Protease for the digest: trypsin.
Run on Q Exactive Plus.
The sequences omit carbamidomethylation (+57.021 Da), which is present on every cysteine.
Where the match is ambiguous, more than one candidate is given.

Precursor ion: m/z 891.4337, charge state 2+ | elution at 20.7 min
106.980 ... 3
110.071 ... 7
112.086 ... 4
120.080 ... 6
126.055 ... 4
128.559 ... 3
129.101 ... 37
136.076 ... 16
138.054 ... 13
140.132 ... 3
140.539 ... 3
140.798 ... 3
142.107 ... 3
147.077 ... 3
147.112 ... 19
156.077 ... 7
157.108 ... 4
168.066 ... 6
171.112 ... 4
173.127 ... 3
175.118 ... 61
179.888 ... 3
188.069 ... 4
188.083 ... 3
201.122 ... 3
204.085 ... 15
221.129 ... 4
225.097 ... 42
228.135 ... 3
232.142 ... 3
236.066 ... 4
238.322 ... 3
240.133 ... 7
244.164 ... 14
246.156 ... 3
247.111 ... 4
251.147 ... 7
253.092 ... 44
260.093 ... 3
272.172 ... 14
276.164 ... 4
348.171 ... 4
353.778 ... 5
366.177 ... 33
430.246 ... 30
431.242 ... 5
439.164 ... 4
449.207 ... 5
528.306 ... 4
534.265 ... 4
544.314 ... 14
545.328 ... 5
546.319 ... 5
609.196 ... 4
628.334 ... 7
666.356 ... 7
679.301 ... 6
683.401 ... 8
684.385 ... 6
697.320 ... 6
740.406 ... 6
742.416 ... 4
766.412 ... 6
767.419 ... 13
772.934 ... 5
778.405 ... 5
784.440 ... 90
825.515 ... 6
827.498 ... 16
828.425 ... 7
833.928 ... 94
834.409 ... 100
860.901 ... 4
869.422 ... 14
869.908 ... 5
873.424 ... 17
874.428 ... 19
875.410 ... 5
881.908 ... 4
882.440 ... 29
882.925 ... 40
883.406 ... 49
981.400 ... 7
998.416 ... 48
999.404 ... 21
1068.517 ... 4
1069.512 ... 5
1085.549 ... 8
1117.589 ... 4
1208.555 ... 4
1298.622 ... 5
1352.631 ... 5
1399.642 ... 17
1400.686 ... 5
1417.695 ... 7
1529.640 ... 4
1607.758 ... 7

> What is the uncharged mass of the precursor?
1780.853 Da, obtained as 2 × (m/z − 1.00728).

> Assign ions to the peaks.
y(1)	175.12
y(2)	246.16
y(4)	430.25
y(6)	683.40
y(7)	784.44
y(9)	1085.55
y(14)²⁺	833.93
b(2)	253.09
b(3)	366.18
b(6)	697.32
b(7)	883.41
b(8)	998.42
b(11)	1352.63
b(14)	1607.76
y(1)-H2O	157.11
y(6)-NH3	666.36
y(7)-NH3	767.42
y(9)-NH3	1068.52
y(9)-H2O²⁺	534.27
y(11)-NH3	1298.62
y(12)-NH3	1399.64
b(2)-NH3	236.07
b(3)-H2O	348.17
b(4)-H2O	449.21
b(6)-H2O	679.30
b(8)-NH3	981.40
a(2)	225.10
prec-H2O²⁺	882.44
prec-NH3²⁺	882.93
imm. H	110.07
imm. R-NH3	112.09
y(9)-NH3 isotope	1069.51

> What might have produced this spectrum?
1. N(deam)HITTEWDTPRPSAR (99%)

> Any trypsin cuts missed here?
No missed sites.

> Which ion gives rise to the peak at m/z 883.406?
Peak at m/z 883.406, assigned b(7): the first 7 residues (NHITTEW), charge 1+.

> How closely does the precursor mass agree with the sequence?
The theoretical value, m/z 891.4319, yields a relative error of +2.0 ppm.

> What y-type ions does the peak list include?
y1, y2, y4, y6, y7, y9 and y14.